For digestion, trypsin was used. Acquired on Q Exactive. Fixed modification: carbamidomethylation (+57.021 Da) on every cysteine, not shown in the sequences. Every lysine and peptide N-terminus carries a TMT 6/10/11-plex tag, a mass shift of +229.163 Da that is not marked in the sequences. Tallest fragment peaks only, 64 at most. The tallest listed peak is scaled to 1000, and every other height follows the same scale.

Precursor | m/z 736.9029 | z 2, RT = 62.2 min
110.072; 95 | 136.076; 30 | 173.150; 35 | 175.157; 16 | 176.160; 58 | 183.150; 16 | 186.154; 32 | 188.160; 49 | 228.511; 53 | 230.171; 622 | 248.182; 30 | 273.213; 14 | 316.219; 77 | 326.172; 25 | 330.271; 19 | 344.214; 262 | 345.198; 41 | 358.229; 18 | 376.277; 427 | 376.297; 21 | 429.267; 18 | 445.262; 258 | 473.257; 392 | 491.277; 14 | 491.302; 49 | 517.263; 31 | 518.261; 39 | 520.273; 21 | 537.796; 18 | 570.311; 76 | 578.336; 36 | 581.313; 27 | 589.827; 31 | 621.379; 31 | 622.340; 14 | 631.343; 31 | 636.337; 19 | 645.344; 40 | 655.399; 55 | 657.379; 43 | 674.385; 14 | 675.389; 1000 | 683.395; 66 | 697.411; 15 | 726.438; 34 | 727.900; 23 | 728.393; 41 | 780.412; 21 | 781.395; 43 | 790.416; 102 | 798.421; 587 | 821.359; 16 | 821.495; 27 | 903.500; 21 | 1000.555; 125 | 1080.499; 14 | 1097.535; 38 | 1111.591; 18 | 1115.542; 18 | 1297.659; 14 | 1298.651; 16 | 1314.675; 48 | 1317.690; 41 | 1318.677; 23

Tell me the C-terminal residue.
K, that is, lysine.

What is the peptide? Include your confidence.
NEPIDPSDK
Estimated probability: 99%
Alternative assignments: -

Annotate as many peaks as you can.
- whole tag, 230.171
- a1, 316.219
- int(PID), 326.172
- b1, 344.214
- y1, 376.277
- a2, 445.262
- b2, 473.257
- y2, 491.302
- b3, 570.311
- y3, 578.336
- a4, 655.399
- y4-H2O, 657.379
- y4, 675.389
- b4, 683.395
- precursor-H2O 2+, 727.900
- precursor-NH3 2+, 728.393
- b5-H2O, 780.412
- b5-NH3, 781.395
- y5, 790.416
- b5, 798.421
- y6, 903.500
- y7, 1000.555
- b8-NH3, 1080.499
- b8, 1097.535
- y8-H2O, 1111.591

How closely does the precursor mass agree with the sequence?
The error is -0.8 ppm relative to the theoretical m/z of 736.9035.